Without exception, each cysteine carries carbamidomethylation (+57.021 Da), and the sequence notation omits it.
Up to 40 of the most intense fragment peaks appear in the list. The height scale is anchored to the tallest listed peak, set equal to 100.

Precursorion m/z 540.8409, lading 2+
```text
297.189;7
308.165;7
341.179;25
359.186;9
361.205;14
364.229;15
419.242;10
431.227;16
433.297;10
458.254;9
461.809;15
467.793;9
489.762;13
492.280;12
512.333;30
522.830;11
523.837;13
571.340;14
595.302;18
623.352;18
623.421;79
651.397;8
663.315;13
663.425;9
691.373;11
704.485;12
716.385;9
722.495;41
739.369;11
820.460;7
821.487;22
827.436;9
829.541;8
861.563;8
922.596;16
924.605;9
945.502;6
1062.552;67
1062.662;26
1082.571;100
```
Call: GTK(+72.02)VILHLK
Probability: 75%
Alternatives: something unlisted [25%]
Fragment ions: {"341.179": "b3-H2O", "359.186": "b3", "458.254": "b4", "461.809": "y7++", "467.793": "b8++", "512.333": "y8++", "571.340": "b5", "623.421": "y5", "722.495": "y6", "821.487": "b7", "922.596": "y7"}

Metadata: Derived from Mus musculus. Sample details: material: kidney. The protease used was trypsin. MS instrument: timsTOF Pro. Processing: isotope clusters collapsed and converted to charge 1; other peaks left as measured.